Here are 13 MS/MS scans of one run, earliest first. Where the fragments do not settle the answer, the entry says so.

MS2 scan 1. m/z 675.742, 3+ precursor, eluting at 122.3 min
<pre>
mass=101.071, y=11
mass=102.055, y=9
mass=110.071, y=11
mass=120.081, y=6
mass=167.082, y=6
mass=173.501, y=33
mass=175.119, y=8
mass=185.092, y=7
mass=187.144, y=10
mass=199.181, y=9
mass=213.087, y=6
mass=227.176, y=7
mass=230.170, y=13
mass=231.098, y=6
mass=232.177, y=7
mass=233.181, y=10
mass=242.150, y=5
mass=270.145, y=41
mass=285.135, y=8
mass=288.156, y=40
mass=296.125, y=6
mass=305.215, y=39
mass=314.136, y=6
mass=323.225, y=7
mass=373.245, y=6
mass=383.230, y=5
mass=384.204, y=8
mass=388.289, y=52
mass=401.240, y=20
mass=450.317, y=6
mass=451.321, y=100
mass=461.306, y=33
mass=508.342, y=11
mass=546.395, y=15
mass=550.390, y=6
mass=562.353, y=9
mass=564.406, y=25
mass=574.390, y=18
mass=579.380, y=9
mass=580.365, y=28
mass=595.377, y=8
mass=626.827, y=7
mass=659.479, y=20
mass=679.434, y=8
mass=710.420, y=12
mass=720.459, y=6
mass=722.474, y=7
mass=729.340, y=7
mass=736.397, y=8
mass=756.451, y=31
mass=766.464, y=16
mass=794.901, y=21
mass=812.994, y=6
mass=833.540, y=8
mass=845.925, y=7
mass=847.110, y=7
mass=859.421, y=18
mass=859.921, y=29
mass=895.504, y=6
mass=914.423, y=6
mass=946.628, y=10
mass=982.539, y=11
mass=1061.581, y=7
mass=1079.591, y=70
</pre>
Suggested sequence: SSILIK[TMTpro]PSESVEK[TMTpro] [99%]
Explained intensity: 54%
Peak annotations:
102.055 imm(E)
167.082 int(PS-H2O)
185.092 int(PS)
199.181 int(IL-CO)
227.176 int(IL)
270.145 b3-H2O
288.156 b3
296.125 int(PSE-H2O)
305.215 cleaved tag
314.136 int(PSE)
373.245 a4
383.230 b4-H2O
401.240 b4
451.321 y1
546.395 int(IK[TMTpro])
562.353 y2-H2O
580.365 y2
659.479 int(LIK[TMTpro])
679.434 y3
756.451 y8++
766.464 y4
812.994 y9++
895.504 y5
946.628 b6
982.539 y6
1061.581 y7-H2O
1079.591 y7

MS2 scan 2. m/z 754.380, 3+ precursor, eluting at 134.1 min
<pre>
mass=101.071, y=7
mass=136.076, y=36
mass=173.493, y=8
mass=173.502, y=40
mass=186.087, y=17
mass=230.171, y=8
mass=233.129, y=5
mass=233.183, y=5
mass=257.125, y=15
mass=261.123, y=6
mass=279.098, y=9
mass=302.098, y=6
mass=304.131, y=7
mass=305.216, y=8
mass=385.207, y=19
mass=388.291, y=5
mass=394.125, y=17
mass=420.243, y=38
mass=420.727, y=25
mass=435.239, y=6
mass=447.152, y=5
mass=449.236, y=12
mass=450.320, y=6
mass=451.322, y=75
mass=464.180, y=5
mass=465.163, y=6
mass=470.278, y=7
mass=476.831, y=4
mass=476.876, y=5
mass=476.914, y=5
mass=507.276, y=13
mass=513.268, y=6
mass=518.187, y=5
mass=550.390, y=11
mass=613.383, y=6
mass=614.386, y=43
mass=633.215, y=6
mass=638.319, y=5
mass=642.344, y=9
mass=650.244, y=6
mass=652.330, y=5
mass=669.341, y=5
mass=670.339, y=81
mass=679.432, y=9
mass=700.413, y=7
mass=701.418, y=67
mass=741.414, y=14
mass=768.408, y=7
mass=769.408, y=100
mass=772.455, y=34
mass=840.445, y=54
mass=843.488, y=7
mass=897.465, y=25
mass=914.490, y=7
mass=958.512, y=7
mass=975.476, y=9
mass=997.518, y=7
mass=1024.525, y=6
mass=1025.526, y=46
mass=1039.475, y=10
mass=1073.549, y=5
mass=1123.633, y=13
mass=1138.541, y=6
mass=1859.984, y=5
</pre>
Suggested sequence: [TMTpro]-N[Deamidated]SYVAGQYDDAASYK[TMTpro] [99%]
Explained intensity: 70%
Peak annotations:
101.071 imm(Q)
136.076 imm(Y)
186.087 int(GQ)
257.125 int(AGQ)
279.098 int(YD)
302.098 int(DDA)
305.216 cleaved tag
394.125 int(YDD)
420.243 b1
451.322 y1
464.180 int(GQYD)
465.163 int(YDDA)
507.276 b2
614.386 y2
642.344 a3
652.330 b3-H2O
670.339 b3
701.418 y3
741.414 a4
769.408 b4
772.455 y4
840.445 b5
843.488 y5
897.465 b6
958.512 y6
1025.526 b7
1073.549 y7

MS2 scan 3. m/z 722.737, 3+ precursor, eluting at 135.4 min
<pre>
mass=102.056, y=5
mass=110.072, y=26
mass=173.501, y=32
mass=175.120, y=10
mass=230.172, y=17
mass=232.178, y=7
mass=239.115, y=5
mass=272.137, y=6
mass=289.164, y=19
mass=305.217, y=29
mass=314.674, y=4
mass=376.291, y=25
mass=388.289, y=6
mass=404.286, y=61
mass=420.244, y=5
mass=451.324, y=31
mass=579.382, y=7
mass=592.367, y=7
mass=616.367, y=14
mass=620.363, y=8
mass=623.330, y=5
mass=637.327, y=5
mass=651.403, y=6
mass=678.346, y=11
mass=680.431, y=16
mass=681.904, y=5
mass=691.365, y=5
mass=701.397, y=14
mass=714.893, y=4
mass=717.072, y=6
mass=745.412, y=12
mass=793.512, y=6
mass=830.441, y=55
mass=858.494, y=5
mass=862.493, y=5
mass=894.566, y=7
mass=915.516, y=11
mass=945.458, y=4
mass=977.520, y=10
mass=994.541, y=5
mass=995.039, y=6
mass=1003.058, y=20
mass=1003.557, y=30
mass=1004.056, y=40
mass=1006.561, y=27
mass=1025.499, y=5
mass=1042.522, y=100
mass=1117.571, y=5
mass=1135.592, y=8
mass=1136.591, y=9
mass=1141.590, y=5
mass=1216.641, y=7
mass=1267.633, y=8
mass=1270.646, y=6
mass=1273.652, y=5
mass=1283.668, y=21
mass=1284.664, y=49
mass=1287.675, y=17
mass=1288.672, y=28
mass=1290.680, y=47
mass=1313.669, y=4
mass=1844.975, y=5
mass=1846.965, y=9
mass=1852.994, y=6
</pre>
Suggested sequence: [TMTpro]-DLSLEN[Deamidated]GTHTLTQK[TMTpro] [99%]
Explained intensity: 20%
Peak annotations:
102.056 imm(E)
110.072 imm(H)
305.217 cleaved tag
420.244 b1
451.324 y1
579.382 y2
592.367 a3
620.363 b3
678.346 b10-H2O++
680.431 y3
717.072 precursor-NH3+++
793.512 y4
862.493 b5
894.566 y5
977.520 b6
1117.571 b8-H2O
1135.592 b8
1136.591 b8 iso1

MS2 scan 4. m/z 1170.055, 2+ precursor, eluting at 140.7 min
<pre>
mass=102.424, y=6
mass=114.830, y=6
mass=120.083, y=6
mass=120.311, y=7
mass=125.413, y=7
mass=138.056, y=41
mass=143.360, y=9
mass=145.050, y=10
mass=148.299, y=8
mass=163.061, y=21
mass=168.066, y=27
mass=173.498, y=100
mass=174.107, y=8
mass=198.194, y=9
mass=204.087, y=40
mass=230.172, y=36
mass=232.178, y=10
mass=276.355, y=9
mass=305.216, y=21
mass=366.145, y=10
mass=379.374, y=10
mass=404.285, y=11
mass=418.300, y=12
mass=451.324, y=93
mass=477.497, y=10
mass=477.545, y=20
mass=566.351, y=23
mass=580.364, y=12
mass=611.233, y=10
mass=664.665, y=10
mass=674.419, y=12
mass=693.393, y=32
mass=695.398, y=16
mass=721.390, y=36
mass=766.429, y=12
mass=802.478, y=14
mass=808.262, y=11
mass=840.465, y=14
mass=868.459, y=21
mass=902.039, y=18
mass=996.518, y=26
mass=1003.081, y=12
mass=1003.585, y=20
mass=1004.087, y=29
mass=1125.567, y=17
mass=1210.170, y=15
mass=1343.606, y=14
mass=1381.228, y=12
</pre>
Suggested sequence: [TMTpro]-YN[Ammonia-loss]GVFQEC[Carbamidomethyl]C[Carbamidomethyl]QAEDK[TMTpro] [70%]
Peak annotations:
120.083 imm(F)
305.216 cleaved tag
451.324 y1
566.351 y2
693.393 a4
695.398 y3
721.390 b4
766.429 y4
840.465 a5
868.459 b5
996.518 b6
1125.567 b7
1343.606 y8

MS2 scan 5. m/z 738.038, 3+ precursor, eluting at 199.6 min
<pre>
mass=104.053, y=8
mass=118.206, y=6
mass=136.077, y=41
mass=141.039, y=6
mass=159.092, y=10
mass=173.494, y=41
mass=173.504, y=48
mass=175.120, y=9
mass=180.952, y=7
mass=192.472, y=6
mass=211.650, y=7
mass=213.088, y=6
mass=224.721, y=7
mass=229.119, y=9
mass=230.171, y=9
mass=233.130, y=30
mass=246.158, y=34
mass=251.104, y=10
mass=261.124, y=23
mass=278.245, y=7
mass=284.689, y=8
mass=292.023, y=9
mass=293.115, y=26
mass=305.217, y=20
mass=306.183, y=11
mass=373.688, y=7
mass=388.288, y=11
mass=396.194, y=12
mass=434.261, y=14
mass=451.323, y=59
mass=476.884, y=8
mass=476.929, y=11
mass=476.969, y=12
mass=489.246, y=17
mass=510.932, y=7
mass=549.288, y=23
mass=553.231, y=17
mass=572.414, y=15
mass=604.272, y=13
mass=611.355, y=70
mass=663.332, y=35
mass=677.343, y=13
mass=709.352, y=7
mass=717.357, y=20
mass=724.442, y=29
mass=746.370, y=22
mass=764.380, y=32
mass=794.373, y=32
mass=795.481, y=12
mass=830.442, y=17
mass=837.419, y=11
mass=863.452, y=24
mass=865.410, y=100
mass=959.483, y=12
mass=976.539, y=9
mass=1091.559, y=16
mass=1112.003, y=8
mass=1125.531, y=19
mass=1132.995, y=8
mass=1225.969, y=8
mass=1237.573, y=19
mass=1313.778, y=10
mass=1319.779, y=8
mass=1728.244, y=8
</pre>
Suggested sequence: [TMTpro]-EN[Deamidated]NMAPYYEALC[Carbamidomethyl]K[TMTpro] [95%]
Explained intensity: 43%
Peak annotations:
104.053 imm(M)
136.077 imm(Y)
305.217 cleaved tag
306.183 y2++
434.261 b1
451.323 y1
549.288 b2
553.231 int(PYYE)
611.355 y2
663.332 b3
724.442 y3
794.373 b4
795.481 y4
837.419 a5
865.410 b5
1125.531 b7

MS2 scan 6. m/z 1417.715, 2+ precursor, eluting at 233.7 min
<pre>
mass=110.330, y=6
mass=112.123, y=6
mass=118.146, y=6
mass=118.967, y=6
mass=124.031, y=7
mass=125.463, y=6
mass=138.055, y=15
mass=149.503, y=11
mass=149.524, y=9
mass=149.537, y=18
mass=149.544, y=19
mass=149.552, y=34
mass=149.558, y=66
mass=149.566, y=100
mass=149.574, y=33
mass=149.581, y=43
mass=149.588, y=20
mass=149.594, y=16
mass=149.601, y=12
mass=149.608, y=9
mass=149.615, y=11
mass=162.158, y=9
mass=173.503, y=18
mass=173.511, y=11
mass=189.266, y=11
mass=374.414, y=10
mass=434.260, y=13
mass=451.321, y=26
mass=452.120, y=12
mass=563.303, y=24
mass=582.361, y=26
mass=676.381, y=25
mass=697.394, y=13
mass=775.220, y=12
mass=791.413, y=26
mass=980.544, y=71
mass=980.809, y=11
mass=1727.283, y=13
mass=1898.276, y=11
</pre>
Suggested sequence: [TMTpro]-EELN[Deamidated]GSFLNQTEADPSVDMK[TMTpro] selected as M+1 [85%]
Explained intensity: 28%
Peak annotations:
434.260 b1
451.321 y1
563.303 b2
582.361 y2
676.381 b3
697.394 y3
791.413 b4
980.544 y6

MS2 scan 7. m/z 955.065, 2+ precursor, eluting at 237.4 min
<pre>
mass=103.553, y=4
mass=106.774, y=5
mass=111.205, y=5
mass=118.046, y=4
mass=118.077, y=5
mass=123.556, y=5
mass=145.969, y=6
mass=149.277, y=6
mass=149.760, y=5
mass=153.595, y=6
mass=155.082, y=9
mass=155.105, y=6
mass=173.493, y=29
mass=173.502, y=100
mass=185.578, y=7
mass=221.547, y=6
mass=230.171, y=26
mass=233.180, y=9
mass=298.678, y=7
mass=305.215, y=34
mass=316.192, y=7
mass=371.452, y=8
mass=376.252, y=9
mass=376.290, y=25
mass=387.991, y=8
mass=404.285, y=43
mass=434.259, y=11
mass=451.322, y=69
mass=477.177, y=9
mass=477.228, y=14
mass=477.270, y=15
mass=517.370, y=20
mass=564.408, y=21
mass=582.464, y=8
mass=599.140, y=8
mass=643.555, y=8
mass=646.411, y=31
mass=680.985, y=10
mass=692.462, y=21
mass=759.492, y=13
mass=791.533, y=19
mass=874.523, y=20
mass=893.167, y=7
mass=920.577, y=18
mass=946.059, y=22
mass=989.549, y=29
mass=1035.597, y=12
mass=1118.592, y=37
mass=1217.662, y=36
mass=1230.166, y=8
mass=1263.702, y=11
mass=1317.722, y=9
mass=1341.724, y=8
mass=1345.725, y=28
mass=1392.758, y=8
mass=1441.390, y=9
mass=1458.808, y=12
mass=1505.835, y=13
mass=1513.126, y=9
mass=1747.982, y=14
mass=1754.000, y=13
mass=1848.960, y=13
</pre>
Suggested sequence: [TMTpro]-QVESQLQ[Deamidated]VQLK[TMTpro] [85%]; alternatively [TMTpro]-VQESQLQ[Deamidated]VQLK[TMTpro] [10%]
Explained intensity: 35%
Peak annotations for the leading candidate:
305.215 cleaved tag
451.322 y1
564.408 y2
692.462 y3
791.533 y4
920.577 y5
946.059 precursor-H2O++
989.549 b6
1118.592 b7
1217.662 b8
1345.725 b9
1458.808 b10

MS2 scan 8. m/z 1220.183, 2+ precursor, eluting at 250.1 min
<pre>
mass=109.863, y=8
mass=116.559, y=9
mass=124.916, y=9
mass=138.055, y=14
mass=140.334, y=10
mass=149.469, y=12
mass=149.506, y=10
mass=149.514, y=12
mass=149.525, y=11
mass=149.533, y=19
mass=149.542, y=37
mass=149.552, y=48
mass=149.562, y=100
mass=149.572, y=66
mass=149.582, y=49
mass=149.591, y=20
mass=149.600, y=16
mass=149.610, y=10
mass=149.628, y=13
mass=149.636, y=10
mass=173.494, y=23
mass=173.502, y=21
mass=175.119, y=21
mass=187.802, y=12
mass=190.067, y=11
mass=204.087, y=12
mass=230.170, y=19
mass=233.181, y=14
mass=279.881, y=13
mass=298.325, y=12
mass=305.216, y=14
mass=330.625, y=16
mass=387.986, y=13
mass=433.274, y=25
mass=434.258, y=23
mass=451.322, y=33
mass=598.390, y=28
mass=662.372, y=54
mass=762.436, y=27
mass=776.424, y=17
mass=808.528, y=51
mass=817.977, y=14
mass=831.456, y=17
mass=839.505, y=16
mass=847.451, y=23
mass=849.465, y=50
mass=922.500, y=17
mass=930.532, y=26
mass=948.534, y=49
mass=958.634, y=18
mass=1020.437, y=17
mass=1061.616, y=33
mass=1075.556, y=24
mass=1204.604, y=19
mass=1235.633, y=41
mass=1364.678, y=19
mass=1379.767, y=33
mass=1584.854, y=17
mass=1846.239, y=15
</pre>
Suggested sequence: [TMTpro]-Q[Deamidated]TQVSVLPEGGETPLFK[TMTpro] [45%]; alternatively [TMTpro]-QTQ[Deamidated]VSVLPEGGETPLFK[TMTpro] [15%]
Peak annotations for the leading candidate:
305.216 cleaved tag
434.258 b1
451.322 y1
598.390 y2
762.436 b4
808.528 y4
831.456 b5-H2O
849.465 b5
930.532 b6-H2O
948.534 b6
1061.616 b7

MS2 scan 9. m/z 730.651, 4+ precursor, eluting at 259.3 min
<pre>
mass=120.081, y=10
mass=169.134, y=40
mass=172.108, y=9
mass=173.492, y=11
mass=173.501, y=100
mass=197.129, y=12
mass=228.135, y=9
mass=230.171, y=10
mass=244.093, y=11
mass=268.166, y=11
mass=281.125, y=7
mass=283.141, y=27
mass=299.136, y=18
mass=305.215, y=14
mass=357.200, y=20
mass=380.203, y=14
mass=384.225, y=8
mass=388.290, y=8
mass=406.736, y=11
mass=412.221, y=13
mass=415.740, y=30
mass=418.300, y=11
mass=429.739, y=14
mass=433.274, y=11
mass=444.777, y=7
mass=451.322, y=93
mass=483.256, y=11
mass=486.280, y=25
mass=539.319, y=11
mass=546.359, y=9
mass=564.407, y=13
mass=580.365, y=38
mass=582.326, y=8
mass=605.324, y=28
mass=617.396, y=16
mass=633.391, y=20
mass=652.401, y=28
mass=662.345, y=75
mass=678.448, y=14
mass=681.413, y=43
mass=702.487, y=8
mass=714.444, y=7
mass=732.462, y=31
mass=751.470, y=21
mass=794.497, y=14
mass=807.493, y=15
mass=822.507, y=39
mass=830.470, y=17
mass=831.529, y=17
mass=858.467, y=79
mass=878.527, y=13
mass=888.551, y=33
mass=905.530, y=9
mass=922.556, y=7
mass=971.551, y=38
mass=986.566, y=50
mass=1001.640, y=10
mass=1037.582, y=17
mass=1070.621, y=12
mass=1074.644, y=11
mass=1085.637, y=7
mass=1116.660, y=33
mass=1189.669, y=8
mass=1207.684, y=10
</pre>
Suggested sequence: [TMTpro]-QGN[Deamidated]GPVLVC[Carbamidomethyl]APSNIAVDQLTEK[TMTpro] [95%]
Explained intensity: 42%
Peak annotations:
281.125 int(PSN-H2O)
299.136 int(PSN)
305.215 cleaved tag
412.221 int(PSNI)
433.274 b1
451.322 y1
483.256 int(PSNIA)
580.365 y2
582.326 int(PSNIAV)
605.324 b3
662.345 b4
681.413 y3
794.497 y4
830.470 a6
858.467 b6
905.530 y5-NH3
922.556 y5
971.551 b7
1037.582 y6
1070.621 b8
1189.669 y8-H2O
1207.684 y8

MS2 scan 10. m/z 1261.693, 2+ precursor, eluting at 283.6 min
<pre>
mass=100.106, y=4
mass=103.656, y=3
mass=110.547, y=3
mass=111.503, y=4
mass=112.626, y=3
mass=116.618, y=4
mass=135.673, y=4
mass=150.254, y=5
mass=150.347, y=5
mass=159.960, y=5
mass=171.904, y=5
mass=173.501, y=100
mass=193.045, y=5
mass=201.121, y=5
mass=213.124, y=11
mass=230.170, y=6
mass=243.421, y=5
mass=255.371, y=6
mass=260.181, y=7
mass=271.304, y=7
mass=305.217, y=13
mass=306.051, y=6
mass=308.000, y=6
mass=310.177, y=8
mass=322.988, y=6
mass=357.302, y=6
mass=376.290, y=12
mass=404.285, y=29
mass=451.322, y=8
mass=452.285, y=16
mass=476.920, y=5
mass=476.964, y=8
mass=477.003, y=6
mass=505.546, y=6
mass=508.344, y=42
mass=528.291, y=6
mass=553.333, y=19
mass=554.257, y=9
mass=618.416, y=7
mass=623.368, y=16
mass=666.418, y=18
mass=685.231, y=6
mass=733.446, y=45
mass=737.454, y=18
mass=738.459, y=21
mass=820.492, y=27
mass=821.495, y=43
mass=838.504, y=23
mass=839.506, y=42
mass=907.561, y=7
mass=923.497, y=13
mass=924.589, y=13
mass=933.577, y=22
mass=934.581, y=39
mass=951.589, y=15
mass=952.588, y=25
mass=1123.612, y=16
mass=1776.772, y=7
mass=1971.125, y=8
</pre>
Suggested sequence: [TMTpro]-VTIDPENNVISIWNN[Deamidated]GK[TMTpro] [99%]
Explained intensity: 25%
Peak annotations:
305.217 cleaved tag
376.290 a1
404.285 b1
451.322 y1
508.344 y2
554.257 int(PENNV)
618.416 b3
623.368 y3
733.446 b4
923.497 y5
1123.612 y7

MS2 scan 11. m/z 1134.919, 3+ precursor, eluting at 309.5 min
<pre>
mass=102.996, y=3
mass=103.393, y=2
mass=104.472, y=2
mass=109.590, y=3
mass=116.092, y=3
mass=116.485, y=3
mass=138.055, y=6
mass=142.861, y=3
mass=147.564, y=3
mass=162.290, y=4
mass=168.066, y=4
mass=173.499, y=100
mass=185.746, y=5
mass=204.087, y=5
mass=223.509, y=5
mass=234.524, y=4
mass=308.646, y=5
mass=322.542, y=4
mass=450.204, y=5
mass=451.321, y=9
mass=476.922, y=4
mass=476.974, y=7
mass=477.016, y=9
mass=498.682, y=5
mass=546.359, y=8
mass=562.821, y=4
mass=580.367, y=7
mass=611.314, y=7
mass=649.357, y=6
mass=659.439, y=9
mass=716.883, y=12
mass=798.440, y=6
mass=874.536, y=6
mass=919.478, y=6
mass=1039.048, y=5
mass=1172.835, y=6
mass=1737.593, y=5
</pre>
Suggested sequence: [TMTpro]-GALISQEDSNLASLGNVDLC[Carbamidomethyl]ELSMEK[TMTpro] selected as M+1 [50%]; alternatively [TMTpro]-GALISQEDSNLASLGN[Deamidated]VDLC[Carbamidomethyl]ELSMEK[TMTpro] [5%]
Peak annotations for the leading candidate:
451.321 y1
546.359 b3
580.367 y2
659.439 b4
798.440 y4
874.536 b6

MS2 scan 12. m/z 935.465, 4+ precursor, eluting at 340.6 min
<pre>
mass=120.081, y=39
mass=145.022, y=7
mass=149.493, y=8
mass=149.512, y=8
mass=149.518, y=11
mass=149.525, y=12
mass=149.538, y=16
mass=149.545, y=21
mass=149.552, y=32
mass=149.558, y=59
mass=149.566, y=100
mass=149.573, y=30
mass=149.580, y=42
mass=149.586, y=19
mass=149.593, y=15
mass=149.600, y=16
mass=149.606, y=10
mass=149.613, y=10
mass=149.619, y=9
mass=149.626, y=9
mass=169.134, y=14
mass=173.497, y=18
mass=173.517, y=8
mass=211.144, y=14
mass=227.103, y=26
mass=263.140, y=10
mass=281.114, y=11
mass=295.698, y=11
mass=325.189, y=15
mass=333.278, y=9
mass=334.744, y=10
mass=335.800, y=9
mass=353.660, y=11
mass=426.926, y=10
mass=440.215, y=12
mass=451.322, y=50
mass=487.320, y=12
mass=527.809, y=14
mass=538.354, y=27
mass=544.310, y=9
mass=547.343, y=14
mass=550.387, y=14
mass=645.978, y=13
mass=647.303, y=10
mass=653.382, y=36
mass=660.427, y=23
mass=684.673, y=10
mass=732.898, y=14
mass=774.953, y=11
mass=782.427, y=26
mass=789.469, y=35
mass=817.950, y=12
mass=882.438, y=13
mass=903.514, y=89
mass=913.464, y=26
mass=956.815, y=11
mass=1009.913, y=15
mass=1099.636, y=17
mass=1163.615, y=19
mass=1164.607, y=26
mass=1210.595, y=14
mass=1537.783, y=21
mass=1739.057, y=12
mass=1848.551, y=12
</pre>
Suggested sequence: [TMTpro]-ELLENPVQPINDMSYFGC[Carbamidomethyl]LDSVMEN[Deamidated]SK[TMTpro] [90%]
Explained intensity: 32%
Peak annotations:
120.081 imm(F)
325.189 int(PVQ)
440.215 int(ENPV)
451.322 y1
538.354 y2
547.343 b2
653.382 y3
660.427 b3
782.427 y4
789.469 b4
903.514 b5
913.464 y5
1099.636 b7

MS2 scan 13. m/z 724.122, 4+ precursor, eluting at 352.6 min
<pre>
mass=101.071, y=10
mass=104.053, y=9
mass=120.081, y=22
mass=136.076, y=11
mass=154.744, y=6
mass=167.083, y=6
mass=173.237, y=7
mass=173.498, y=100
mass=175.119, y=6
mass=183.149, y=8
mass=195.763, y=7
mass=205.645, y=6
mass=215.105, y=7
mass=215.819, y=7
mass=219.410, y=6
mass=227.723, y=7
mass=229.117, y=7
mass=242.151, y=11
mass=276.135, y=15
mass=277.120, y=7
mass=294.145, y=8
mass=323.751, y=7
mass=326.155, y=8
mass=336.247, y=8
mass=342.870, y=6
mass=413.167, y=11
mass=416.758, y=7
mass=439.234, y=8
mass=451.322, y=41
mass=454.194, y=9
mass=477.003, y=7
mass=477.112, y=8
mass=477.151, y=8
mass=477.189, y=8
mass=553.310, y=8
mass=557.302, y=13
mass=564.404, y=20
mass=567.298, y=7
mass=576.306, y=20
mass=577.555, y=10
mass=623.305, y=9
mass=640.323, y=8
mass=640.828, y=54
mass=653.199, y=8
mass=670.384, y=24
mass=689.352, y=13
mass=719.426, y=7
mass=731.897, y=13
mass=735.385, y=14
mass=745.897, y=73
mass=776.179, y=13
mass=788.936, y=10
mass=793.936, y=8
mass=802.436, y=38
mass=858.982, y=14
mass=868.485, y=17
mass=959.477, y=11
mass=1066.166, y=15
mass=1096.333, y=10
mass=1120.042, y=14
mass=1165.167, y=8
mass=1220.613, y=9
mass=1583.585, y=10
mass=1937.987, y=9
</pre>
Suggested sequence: [TMTpro]-DHLPTPGEEPLILMC[Carbamidomethyl]GPPPMIQF [90%]
Explained intensity: 42%
Peak annotations:
101.071 imm(Q)
104.053 imm(M)
120.081 imm(F)
276.135 y2-H2O
277.120 y2-NH3
294.145 y2
326.155 int(PPM)
413.167 int(PGEE)
557.302 b2
567.298 b8-H2O++
576.306 b8++
623.305 int(PGEEPL)
640.828 b9++
670.384 b3
689.352 b10++
745.897 b11++
802.436 b12++
858.982 b13++
868.485 b5

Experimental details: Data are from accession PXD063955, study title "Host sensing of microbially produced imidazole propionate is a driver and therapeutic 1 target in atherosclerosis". The sample analysed here came from Mus musculus. Protease used: trypsin. These are HCD spectra acquired on Orbitrap Fusion.